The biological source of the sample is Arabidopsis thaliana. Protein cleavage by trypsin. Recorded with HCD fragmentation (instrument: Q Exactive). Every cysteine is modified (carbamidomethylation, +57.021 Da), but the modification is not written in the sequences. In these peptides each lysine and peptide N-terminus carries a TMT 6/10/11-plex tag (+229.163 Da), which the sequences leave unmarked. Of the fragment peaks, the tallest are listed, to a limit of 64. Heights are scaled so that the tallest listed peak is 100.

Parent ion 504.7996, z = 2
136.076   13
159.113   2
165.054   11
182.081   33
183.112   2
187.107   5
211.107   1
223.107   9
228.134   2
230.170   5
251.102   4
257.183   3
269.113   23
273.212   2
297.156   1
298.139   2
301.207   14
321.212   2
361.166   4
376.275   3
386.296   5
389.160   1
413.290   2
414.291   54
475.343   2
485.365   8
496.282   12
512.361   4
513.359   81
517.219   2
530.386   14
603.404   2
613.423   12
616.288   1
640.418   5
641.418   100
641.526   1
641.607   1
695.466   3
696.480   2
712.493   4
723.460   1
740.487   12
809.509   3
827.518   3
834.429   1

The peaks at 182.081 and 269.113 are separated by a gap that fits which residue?
A residue mass of 87.032, that of serine (S), matches the observed gap of 87.032.

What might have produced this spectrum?
ALVQVSY, 0.99

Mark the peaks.
136.076 Y immonium
159.113 int. VS-28
182.081 y1
187.107 int. VS
228.134 int. VQ
230.170 intact tag
251.102 y2-18
269.113 y2
273.212 a1
301.207 b1
386.296 a2
414.291 b2
485.365 a3
496.282 precursor-17^2
513.359 b3
613.423 a4
641.418 b4
712.493 a5
723.460 b5-17
740.487 b5
809.509 b6-18
827.518 b6

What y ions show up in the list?
y1 and y2.

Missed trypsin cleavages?
No missed sites.

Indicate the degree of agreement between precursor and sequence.
-0.8 ppm, based on a calculated m/z of 504.8000.

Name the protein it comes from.
S-adenosylmethionine synthase 1 (SAM1, P23686), residues 302 to 308 (shared; other genes: 4).